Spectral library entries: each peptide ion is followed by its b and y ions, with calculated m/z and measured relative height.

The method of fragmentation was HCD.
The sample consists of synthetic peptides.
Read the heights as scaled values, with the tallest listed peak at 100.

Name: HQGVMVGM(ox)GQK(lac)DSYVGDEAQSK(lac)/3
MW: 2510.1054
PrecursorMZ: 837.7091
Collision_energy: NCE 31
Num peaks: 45
110.071 17 y1++
219.134 1 y1
266.125 21 b2
306.166 1 y2
323.146 5 b3
326.665 1 b6++
355.176 5 b7++
403.680 1 y7++
422.215 25 b4
428.694 4 b8++
453.214 2 y8++
457.205 6 b9++
505.262 1 y4
521.234 2 b10++
534.746 1 y9++
553.255 29 b5
621.292 14 b11++
634.304 24 y5
652.324 47 b6
678.805 2 b12++
709.345 20 b7
722.321 7 b13++
735.833 1 y12++
749.331 14 y6
799.863 1 y13++
803.853 2 b14++
806.353 100 y7
853.387 2 b15++
856.380 16 b8
905.421 51 y8
913.402 6 b9
1039.451 1 b19++
1041.460 22 b10
1068.484 15 y9
1103.481 1 b20++
1146.997 1 b21++
1155.516 19 y10
1241.577 3 b11
1270.543 25 y11
1356.604 2 b12
1443.635 2 b13
1470.659 8 y12
1606.699 1 b14
1655.740 1 y14
1705.767 1 b15

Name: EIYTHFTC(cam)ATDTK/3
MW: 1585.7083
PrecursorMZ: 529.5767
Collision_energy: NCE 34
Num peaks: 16
147.113 25 y1
232.621 3 y4++
243.134 6 b2
248.160 100 y2
348.155 2 y6++
363.187 16 y3
464.235 31 y4
535.272 35 y5
540.743 43 y9++
591.266 21 y10++
672.798 21 y11++
695.303 27 y6
796.351 39 y7
943.419 66 y8
1080.478 10 y9
1181.526 2 y10

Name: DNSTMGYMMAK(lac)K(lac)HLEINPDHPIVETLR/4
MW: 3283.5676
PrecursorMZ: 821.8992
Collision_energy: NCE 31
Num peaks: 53
175.119 15 y1
230.077 65 b2
288.203 2 y2
309.184 1 y5++
317.109 13 b3
322.191 1 y8+++
389.251 9 y3
414.253 15 y7++
418.157 8 b4
482.782 25 y8++
518.293 4 y4
540.296 4 y9++
549.197 4 b5
588.822 20 y10++
606.219 1 b6
617.362 11 y5
645.844 12 y11++
651.762 1 b11++
661.693 4 y16+++
702.386 7 y12++
728.399 6 y17+++
730.446 6 y6
752.078 11 y18+++
766.907 8 y13++
769.282 1 b7
774.346 1 b19+++
795.758 18 y19+++
823.449 12 y14++
827.499 100 y7
839.438 22 y20+++
891.979 33 y15++
893.793 11 y21+++
912.800 43 y22+++
956.480 24 y23+++
964.557 30 y8
990.162 3 y24+++
992.037 13 y16++
1019.173 3 y25+++
1031.363 1 b9
1037.493 1 b26+++
1079.584 5 y9
1092.095 18 y17++
1127.613 9 y18++
1176.637 13 y10
1193.133 11 y19++
1258.654 9 y20++
1290.680 8 y11
1302.516 1 b11
1334.614 2 b22++
1368.696 3 y22++
1403.764 2 y12
1532.807 2 y13
1645.891 3 y14

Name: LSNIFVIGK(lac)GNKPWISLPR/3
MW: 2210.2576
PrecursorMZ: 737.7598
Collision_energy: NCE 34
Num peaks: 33
175.119 9 y1
201.123 13 b2
272.172 19 y2
315.166 44 b3
385.256 6 y3
428.250 11 b4
434.756 3 y7++
472.288 27 y4
498.803 2 y8++
575.319 3 b5
584.335 4 y10++
585.372 11 y5
674.387 5 b6
684.393 12 y11++
712.904 44 y12++
769.446 45 y13++
771.451 9 y6
787.471 1 b7
818.980 26 y14++
868.504 100 y7
870.496 12 b15++
892.515 40 y15++
949.057 5 y16++
996.599 12 y8
1006.078 5 y17++
1049.594 4 y18++
1110.642 9 y9
1167.663 42 y10
1367.779 7 y11
1424.801 31 y12
1537.885 16 y13
1636.953 3 y14
1784.022 2 y15

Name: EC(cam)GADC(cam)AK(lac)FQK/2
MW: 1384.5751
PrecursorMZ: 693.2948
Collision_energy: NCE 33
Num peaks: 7
147.113 44 y1
275.171 31 y2
347.102 38 b3
422.240 100 y3
548.758 4 y9++
622.356 54 y4
1096.509 29 y9

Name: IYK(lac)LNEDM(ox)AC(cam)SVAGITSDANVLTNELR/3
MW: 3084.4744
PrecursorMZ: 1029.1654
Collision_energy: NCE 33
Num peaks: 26
175.119 39 y1
277.155 9 b2
288.203 22 y2
417.246 7 y3
474.737 4 b7++
477.271 61 b3
531.289 15 y4
548.255 22 b8++
583.774 7 b9++
590.355 11 b4
632.336 35 y5
704.398 9 b5
745.420 67 y6
833.440 11 b6
844.489 17 y7
948.467 12 b7
958.532 33 y8
1029.569 59 y9
1095.503 9 b8
1144.596 33 y10
1166.540 11 b9
1231.628 50 y11
1332.675 100 y12
1445.759 7 y13
1502.781 36 y14
1573.818 28 y15

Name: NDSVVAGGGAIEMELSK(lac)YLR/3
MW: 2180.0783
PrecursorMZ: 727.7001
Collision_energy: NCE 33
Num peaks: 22
175.119 61 y1
230.077 47 b2
288.203 28 y2
317.109 16 b3
369.711 4 y5++
416.178 18 b4
451.266 49 y3
515.246 11 b5
586.283 8 b6
651.382 41 y4
738.414 100 y5
757.348 9 b9
828.385 12 b10
851.499 75 y6
941.469 4 b11
947.449 7 b18++
980.541 58 y7
1070.511 10 b12
1111.582 62 y8
1240.624 68 y9
1353.708 25 y10
1595.810 6 y14

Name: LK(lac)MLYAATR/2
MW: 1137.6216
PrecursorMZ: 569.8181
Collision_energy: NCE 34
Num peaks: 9
175.119 19 y1
314.207 32 b2
347.204 4 y3
418.241 7 y4
445.248 13 b3
581.304 26 y5
694.388 28 y6
825.429 100 y7
1025.545 11 y8

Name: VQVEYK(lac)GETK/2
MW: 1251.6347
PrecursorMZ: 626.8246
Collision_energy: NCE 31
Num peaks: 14
147.113 78 y1
228.134 100 b2
248.160 23 y2
327.203 10 b3
377.203 13 y3
399.206 1 y6++
434.225 13 y4
619.309 14 b5
634.341 19 y5
797.404 25 y6
926.447 42 y7
1025.515 88 y8
1106.536 2 b9
1153.573 2 y9

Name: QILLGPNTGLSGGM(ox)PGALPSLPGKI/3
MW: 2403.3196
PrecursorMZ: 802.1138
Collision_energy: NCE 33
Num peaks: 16
242.150 20 b2
260.197 14 y2
317.218 9 y3
356.224 10 y7++
414.271 100 y4
525.321 7 y11++
527.355 8 y5
614.387 5 y6
711.440 62 y7
784.429 5 y17++
824.524 13 y8
895.561 6 y9
940.501 6 y20++
1049.635 51 y11
1310.714 6 y14
1397.746 8 y15

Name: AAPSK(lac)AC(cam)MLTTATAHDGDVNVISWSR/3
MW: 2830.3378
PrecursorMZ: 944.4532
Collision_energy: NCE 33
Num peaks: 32
143.081 10 b2
175.119 29 y1
240.134 10 b3
262.151 13 y2
327.166 5 b4
448.230 12 y3
527.282 12 b5
535.262 50 y4
598.320 5 b6
648.346 31 y5
692.834 45 y12++
728.352 11 y13++
747.415 13 y6
778.876 12 y14++
814.395 9 y15++
861.458 28 y7
864.919 15 y16++
878.903 4 b17++
915.442 44 y17++
960.526 44 y8
971.984 30 y18++
1002.475 35 b9
1037.505 32 y19++
1075.553 11 y9
1132.575 76 y10
1247.601 100 y11
1384.660 67 y12
1455.698 45 y13
1556.745 36 y14
1627.782 25 y15
1728.830 15 y16
1829.878 14 y17

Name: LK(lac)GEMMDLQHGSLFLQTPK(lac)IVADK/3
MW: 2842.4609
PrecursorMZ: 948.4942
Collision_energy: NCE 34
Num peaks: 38
147.113 26 y1
262.140 29 y2
314.207 85 b2
333.177 43 y3
371.229 29 b3
421.753 9 y7++
432.245 51 y4
472.277 7 y8++
500.271 13 b4
545.329 27 y5
631.312 2 b5
656.805 3 b11++
700.321 7 b12++
745.445 7 y6
762.352 3 b6
842.498 100 y7
863.480 13 y15++
877.379 5 b7
927.510 2 y16++
943.546 44 y8
984.052 3 y17++
1071.604 22 y9
1107.085 5 y19++
1118.522 4 b9
1172.606 5 y20++
1184.688 22 y10
1237.127 3 y21++
1255.581 3 b10
1265.638 20 y22++
1312.602 3 b11
1331.757 18 y11
1399.634 6 b12
1444.841 6 y12
1512.719 5 b13
1531.873 6 y13
1588.895 15 y14
1659.787 6 b14
1725.953 9 y15

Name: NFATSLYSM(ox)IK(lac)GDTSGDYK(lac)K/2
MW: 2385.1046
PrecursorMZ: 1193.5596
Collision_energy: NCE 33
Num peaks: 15
147.113 16 y1
262.119 86 b2
333.156 74 b3
347.229 57 y2
510.292 43 y3
625.319 22 y4
682.341 33 y5
769.373 37 y6
870.420 65 y7
985.447 20 y8
1042.469 100 y9
1242.585 79 y10
1355.669 32 y11
1589.736 46 y13
1752.800 34 y14

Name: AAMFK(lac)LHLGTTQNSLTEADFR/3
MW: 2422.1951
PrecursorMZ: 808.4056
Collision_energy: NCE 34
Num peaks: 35
143.081 11 b2
175.119 18 y1
274.122 17 b3
322.187 100 y2
421.190 4 b4
437.214 9 y3
508.251 20 y4
621.307 8 b5
637.294 27 y5
720.342 2 y13++
734.391 4 b6
738.342 83 y6
743.380 2 b13++
845.413 8 y15++
851.426 34 y7
871.449 10 b7
901.955 5 y16++
938.458 33 y8
984.534 10 b8
994.001 3 b18++
1002.013 6 y17++
1041.555 6 b9
1052.501 38 y9
1075.547 9 y18++
1141.068 3 y19++
1142.603 6 b10
1180.559 7 y10
1243.650 3 b11
1281.607 6 y11
1371.709 6 b12
1382.655 3 y12
1439.676 18 y13
1485.752 2 b13
1552.760 7 y14
1689.819 3 y15